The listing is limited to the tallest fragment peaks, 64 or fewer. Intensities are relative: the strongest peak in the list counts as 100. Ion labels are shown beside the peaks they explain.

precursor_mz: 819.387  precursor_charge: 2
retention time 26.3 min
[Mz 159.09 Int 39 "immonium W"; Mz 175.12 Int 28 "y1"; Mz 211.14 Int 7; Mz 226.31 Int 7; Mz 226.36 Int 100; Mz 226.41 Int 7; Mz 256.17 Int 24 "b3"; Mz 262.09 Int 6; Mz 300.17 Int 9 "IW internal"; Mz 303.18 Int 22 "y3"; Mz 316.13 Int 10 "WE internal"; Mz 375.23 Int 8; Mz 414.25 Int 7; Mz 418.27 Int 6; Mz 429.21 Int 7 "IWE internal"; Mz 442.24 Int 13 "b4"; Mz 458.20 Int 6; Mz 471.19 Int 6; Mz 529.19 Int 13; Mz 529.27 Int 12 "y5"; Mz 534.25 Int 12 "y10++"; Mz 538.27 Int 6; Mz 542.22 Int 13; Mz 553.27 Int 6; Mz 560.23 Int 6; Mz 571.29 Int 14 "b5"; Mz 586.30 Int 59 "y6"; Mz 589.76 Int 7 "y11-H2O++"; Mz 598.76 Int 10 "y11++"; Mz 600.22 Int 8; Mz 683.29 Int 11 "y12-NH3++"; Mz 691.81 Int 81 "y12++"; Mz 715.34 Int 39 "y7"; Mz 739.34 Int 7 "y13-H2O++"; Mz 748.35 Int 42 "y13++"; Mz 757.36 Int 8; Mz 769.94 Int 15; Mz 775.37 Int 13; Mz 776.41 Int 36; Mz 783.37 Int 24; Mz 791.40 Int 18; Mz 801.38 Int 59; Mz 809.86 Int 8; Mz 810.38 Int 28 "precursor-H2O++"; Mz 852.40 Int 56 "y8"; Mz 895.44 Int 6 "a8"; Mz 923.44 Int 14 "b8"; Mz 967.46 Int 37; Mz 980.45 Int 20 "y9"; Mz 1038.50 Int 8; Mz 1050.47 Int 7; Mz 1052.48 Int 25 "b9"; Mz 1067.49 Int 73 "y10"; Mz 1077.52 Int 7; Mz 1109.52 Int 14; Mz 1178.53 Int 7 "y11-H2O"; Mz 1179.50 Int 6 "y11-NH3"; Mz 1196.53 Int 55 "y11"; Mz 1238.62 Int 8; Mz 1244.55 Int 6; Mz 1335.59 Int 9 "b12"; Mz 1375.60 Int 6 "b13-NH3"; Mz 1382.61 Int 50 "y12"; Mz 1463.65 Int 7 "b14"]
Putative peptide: AAIWESQHEGPEGAR [99%]
Modified residues: none
Theoretical neutral mass: 1636.7594 Da
Share of listed intensity explained: 63%
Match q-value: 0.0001
Protein match: Uncharacterized protein KIAA1671 (KIAA1671, Q9BY89)
Location: 854-868
Neutral mass: 1636.759 Da

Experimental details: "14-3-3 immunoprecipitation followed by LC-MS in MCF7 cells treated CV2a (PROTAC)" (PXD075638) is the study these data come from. Species: Homo sapiens. The sample: strain: MCF7; material: cells; extract: pan-14-3-3 immunoprecipitation. Digestion: trypsin. Instrument used: Orbitrap Exploris 480. Fragmentation used: HCD.